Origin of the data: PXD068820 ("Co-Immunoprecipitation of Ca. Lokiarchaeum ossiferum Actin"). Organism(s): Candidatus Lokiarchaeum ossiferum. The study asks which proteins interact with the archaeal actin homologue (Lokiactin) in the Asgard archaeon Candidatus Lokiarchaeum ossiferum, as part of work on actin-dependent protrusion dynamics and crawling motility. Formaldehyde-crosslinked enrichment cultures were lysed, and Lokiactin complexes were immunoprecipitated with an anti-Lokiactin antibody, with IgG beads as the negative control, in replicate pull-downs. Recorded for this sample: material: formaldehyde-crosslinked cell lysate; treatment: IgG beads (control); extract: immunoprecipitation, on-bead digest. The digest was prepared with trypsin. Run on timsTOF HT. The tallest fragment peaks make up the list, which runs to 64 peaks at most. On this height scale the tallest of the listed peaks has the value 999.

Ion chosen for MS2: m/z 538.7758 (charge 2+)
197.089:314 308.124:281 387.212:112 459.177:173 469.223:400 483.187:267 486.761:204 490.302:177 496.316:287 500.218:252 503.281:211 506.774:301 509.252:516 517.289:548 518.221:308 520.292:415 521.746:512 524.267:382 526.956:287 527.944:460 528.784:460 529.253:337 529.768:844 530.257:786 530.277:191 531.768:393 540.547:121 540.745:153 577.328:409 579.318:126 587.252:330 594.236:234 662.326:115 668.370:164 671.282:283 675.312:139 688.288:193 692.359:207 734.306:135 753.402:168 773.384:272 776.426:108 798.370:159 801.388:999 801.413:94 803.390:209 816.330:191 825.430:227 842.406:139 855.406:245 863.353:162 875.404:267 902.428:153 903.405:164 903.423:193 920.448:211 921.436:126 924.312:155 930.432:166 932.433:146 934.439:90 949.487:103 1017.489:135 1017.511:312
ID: RNNDSTITR
Certainty: 99%
Runners-up: none
Elemental formula: C41H73N17O17
Calculated monoisotopic mass: 1075.5370 Da
Error: +0.0 ppm
Share of listed intensity explained: 32%
Bond coverage: 7 of 8
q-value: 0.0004
Taxon: Candidatus Lokiarchaeum
Measured neutral mass: 1075.537 Da
Order not shown by the fragments: none
Explained peaks:
b4-NH3: 483.187
y4: 490.302
b4: 500.218
p-H2O^2: 529.768
p-NH3^2: 530.257
y5: 577.328
b5: 587.252
b6-NH3: 671.282
b6: 688.288
y6: 692.359
a7: 773.384
b7: 801.388
b8: 902.428
y8-NH3: 903.423
y8: 920.448